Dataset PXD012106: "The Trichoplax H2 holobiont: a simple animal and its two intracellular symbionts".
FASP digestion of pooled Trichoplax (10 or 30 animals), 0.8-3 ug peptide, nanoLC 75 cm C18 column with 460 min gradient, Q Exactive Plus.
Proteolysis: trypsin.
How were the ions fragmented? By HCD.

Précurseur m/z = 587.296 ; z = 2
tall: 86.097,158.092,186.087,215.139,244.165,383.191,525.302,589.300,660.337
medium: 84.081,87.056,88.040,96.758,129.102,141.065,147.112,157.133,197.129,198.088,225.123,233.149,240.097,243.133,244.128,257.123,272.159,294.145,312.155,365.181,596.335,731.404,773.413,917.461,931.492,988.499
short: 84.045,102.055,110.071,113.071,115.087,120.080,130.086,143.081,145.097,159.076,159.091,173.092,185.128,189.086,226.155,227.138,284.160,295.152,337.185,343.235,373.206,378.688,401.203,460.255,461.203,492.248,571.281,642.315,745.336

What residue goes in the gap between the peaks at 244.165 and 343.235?
Gap 99.070: valine (V), residue mass 99.068.

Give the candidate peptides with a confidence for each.
NAAGEGPFSVPK
Confidence: 0.99
Next best: none in contention

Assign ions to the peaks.
- E-H2O immonium, 84.05
- K-NH3 immonium, 84.08
- a1, 87.06
- E immonium, 102.06
- F immonium, 120.08
- y1-H2O, 129.10
- y1-NH3, 130.09
- y1, 147.11
- a2, 158.09
- b2, 186.09
- y2-H2O, 226.16
- y2-NH3, 227.14
- b3-NH3, 240.10
- y2, 244.17
- b3, 257.12
- internal SVP, 284.16
- y3, 343.24
- y7, 731.40
- y9, 917.46
- y10, 988.50
Likely interfering peptide: EISALAPPTM[Oxidation]K, 2+, precursor 587.31. Ions: b2 243.13, y2 294.15, b4 401.20, y4 492.25, y5 589.30, y6 660.34, y9 931.49